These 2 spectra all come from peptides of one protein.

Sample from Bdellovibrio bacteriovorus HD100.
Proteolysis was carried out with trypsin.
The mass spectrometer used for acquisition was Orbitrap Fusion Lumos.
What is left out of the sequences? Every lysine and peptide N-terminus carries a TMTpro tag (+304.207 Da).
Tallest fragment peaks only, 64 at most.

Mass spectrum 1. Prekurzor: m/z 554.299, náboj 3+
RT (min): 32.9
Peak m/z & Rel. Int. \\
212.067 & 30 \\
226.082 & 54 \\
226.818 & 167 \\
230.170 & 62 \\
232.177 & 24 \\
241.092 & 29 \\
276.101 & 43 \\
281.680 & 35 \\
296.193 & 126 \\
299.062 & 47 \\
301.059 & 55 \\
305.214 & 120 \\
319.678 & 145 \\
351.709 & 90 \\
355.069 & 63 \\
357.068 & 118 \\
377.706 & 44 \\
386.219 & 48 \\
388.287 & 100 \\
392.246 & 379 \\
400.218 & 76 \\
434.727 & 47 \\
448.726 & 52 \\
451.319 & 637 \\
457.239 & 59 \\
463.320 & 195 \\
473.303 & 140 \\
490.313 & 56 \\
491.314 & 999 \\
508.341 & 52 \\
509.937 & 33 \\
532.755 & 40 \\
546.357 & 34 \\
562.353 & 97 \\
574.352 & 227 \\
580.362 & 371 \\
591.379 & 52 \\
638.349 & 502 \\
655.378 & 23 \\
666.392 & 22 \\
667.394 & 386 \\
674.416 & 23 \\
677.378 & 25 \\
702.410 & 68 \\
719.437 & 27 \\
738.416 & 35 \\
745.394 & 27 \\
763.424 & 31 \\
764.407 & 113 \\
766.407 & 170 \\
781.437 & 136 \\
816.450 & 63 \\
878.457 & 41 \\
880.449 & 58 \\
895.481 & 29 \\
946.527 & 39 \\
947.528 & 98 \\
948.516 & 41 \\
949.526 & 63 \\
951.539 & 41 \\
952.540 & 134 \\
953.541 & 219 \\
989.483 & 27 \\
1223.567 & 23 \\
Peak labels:
* 451.319 = y1
* 580.362 = y2
* 667.394 = y3
* 781.437 = y4
* 895.481 = y5
* 392.246 = b1
* 491.314 = b2
* 638.349 = b3
* 766.407 = b4
* 880.449 = b5
* 562.353 = y2-H2O
* 281.680 = y2-H2O++
* 763.424 = y4-H2O
* 764.407 = y4-NH3
* 878.457 = y5-NH3
* 473.303 = b2-H2O
* 574.352 = b3-CH4SO
* 702.410 = b4-CH4SO
* 816.450 = b5-CH4SO
* 463.320 = a2
* 738.416 = a4
* 276.101 = int. M[Oxidation]Q
* 305.214 = cleaved tag
Peptide: SVM[Oxidation]QNNSEK
Posterior probability: 99%

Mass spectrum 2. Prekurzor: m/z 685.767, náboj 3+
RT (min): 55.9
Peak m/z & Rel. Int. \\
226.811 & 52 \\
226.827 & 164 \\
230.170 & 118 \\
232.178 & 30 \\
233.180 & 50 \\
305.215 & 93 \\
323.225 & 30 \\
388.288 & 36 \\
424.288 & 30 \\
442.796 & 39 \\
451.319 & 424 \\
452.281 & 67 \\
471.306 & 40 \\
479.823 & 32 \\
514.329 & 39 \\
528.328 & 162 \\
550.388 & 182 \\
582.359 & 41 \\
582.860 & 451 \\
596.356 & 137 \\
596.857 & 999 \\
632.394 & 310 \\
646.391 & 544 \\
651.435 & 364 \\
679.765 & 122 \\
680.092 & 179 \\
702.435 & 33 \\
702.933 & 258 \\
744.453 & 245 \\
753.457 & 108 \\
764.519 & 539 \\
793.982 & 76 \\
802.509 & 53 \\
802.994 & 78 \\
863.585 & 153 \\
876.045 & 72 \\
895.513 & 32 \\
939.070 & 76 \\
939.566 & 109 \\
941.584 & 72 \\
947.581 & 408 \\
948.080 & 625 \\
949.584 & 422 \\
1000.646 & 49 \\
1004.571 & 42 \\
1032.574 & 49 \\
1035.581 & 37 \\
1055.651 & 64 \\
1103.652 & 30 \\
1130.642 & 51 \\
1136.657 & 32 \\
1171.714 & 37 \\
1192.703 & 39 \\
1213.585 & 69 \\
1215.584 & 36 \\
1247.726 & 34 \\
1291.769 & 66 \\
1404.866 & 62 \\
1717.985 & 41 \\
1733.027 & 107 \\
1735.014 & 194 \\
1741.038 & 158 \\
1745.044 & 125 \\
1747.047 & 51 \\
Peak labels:
* 451.319 = y1
* 550.388 = y2
* 651.435 = y3
* 764.519 = y4
* 863.585 = y5
* 1000.646 = y6
* 1171.714 = y8
* 802.509 = y9++
* 452.281 = b1
* 442.796 = b2++
* 471.306 = b3++
* 1055.651 = b4
* 528.328 = b4++
* 1192.703 = b5
* 596.857 = b5++
* 1291.769 = b6
* 646.391 = b6++
* 1404.866 = b7
* 702.933 = b7++
* 753.457 = b8++
* 802.994 = b9++
* 744.453 = b8-H2O++
* 793.982 = b9-H2O++
* 424.288 = a1
* 679.765 = precursor-H2O+++
* 680.092 = precursor-NH3+++
* 305.215 = cleaved tag
Peptide: FKGNHVLTVK
Posterior probability: 99%

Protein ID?
NADH-quinone oxidoreductase subunit I (nuoI, Q6MIR9).

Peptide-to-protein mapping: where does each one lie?
SVMQNNSEK (2-10), FKGNHVLTVK (55-64).

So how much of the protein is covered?
19 of 174 amino acid residues (11%).